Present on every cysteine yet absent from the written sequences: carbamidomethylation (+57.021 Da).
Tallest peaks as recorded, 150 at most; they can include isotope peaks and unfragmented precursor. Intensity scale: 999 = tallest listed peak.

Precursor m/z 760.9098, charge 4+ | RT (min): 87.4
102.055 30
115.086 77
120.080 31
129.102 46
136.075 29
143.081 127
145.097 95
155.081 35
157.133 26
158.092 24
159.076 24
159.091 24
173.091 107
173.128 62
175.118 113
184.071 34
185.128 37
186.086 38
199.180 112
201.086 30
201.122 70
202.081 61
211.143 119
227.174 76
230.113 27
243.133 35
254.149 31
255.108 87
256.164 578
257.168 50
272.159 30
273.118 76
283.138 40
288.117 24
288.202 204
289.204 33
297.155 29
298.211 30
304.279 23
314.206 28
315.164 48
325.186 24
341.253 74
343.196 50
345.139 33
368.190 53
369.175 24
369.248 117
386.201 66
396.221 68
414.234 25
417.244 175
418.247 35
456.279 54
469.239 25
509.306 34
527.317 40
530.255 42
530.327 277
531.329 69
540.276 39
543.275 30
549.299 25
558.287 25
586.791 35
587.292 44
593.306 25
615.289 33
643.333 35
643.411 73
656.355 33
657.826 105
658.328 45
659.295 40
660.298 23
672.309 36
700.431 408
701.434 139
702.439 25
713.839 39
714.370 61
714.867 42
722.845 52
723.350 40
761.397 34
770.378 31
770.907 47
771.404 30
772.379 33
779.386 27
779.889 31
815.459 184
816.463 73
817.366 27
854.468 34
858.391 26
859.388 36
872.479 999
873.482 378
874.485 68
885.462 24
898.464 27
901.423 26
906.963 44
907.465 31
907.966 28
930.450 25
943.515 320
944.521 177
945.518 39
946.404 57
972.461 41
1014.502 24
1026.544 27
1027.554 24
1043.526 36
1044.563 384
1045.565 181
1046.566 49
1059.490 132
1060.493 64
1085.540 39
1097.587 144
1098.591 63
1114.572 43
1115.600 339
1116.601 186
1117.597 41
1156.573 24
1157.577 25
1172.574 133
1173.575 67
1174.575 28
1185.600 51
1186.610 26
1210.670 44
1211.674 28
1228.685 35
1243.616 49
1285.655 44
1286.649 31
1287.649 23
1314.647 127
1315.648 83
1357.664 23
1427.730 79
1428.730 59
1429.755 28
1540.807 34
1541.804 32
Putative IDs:
1. AAIISAEGDSKAAELIANSLATAGDGLIELR, 99%
PTMs: none
Calculated monoisotopic mass: 3039.6088 Da
Cleavages seen: 25 of 30
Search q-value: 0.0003
Source protein: Prohibitin 1 (PHB1, P35232)
Observed mass: 3039.610 Da
Order not shown by the fragments: G8-K11, N18-S19
Assigned peaks: E immonium = 102.055, a2 = 115.086, b2 = 143.081, internal AT-CO = 145.097, internal AT-H2O = 155.081, internal AI-CO = 157.133, y1-NH3 = 158.092, internal SA = 159.076, internal AT = 173.091, internal IS-CO = 173.128, y1 = 175.118, internal NS-H2O = 184.071, internal AI = 185.128, internal AN = 186.086, internal II-CO = 199.180, internal AE = 201.086, internal IS = 201.122, internal NS = 202.081, internal II = 227.174, internal TAG = 230.113, internal EL = 243.133, internal ISA-H2O = 254.149, internal ANS-H2O = 255.108, b3 = 256.164, b3 iso1 = 257.168, internal ISA = 272.159, internal ANS = 273.118, internal SAE = 288.117, y2 = 288.202, y2 iso1 = 289.204, internal NSL-H2O = 297.155, internal AII = 298.211, internal IIS = 314.206, internal NSL = 315.164, a4 = 341.253, internal SAEG = 345.139, b4 = 369.248, internal IANS = 386.201, y3 = 417.244, y3 iso1 = 418.247, b5 = 456.279, b6-H2O = 509.306, b6 = 527.317, y4 = 530.327, y4 iso1 = 531.329, y11-H2O^2 = 549.299, b13^2 = 593.306, y5 = 643.411, b7 = 656.355, b14^2 = 657.826, b14^2 iso1 = 658.328, y6 = 700.431, y6 iso1 = 701.434, y6 iso2 = 702.439, b15^2 = 714.370, b15^2 iso1 = 714.867, b16^2 = 770.907, b16^2 iso1 = 771.404, y7 = 815.459, y7 iso1 = 816.463, y8-H2O = 854.468, y8 = 872.479, y8 iso1 = 873.482, y8 iso2 = 874.485, b19^2 = 906.963, b19^2 iso1 = 907.465, b19^2 iso2 = 907.966, y9 = 943.515, y9 iso1 = 944.521, y9 iso2 = 945.518, y10-H2O = 1026.544, y10-H2O iso1 = 1027.554, b11 = 1043.526, y10 = 1044.563, y10 iso1 = 1045.565, y10 iso2 = 1046.566, y11-H2O = 1097.587, y11-H2O iso1 = 1098.591, b12 = 1114.572, y11 = 1115.600, y11 iso1 = 1116.601, y11 iso2 = 1117.597, b13 = 1185.600, b13 iso1 = 1186.610, y12-H2O = 1210.670, y12-H2O iso1 = 1211.674, y12 = 1228.685, a14 = 1286.649, a14 iso1 = 1287.649, b14 = 1314.647, b14 iso1 = 1315.648, b15 = 1427.730, b15 iso1 = 1428.730, y14 = 1429.755, b16 = 1540.807, b16 iso1 = 1541.804

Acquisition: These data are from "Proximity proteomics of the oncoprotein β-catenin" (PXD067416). Sample from Homo sapiens. Sample conditions: strain: HEK293T; material: cells, streptavidin pull-down of biotinylated proteins; treatment: biotin; dose: 500 µM biotin; time: 3 h biotin labelling; medium: DMEM with 10% fetal bovine serum. The protease here was trypsin. The spectra come from LTQ Orbitrap Velos, and fragmentation was by HCD.